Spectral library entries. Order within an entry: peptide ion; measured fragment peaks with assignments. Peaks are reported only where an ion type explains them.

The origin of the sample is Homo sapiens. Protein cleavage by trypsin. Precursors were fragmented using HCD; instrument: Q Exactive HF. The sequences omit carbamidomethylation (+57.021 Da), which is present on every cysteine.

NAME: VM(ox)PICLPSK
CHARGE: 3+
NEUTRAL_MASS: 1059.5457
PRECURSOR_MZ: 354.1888
> 331.198 (100) (y3)
> 234.145 (88) (y2)
> 247.111 (70) (b2)
> 183.149 (67) (internal PI-CO)
> 133.043 (54) (imm(C(cam)))
> 129.102 (46) (y1-H2O)
> 147.113 (41) (y1)
> 371.174 (31) (internal PIC)
> 457.247 (30) (b4)
> 130.086 (29) (y1-NH3)
> 280.166 (24) (b3-CH4SO)
> 211.144 (23) (internal PI)
> 185.092 (23) (internal PS)
> 216.134 (23) (y2-H2O)
> 157.097 (19) (y3-H2O++)
> 429.254 (14) (a4)
> 444.281 (12) (y4)
> 358.178 (9) (internal M(ox)PI)
> 313.187 (9) (y3-H2O)
> 553.280 (8) (b5-CH4SO)
> 245.096 (6) (internal M(ox)P)
> 166.102 (5) (y3++)
$$$$
Probability: 99%

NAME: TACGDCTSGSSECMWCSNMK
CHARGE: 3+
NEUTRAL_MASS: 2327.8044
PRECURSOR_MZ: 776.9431
> 825.341 (100) (y6)
> 639.261 (91) (y5)
> 159.092 (71) (imm(W))
> 133.043 (71) (imm(C(cam)))
> 479.230 (62) (y4)
> 956.380 (47) (y7)
> 145.098 (42) (a2)
> 1116.413 (41) (y8)
> 333.085 (34) (internal CGD)
> 173.092 (27) (b2)
> 129.103 (27) (y1-H2O)
> 147.113 (24) (y1)
> 278.154 (22) (y2)
> 392.197 (22) (y3)
> 130.087 (16) (y1-NH3)
> 362.113 (16) (internal CSN)
> 505.171 (13) (b5)
> 248.070 (12) (internal CS)
> 202.083 (12) (internal SN)
> 622.240 (12) (y5-NH3)
> 478.157 (11) (internal CMW)
> 347.117 (10) (internal WC)
> 1245.455 (9) (y9)
> 292.078 (9) (internal CM)
> 375.170 (8) (y3-NH3)
> 462.203 (8) (y4-NH3)
> 333.125 (8) (b3)
> 748.239 (8) (b7-H2O)
> 377.114 (7) (internal DCT)
> 979.325 (7) (b10-H2O)
> 404.125 (7) (internal ACGD)
$$$$
Probability: 99%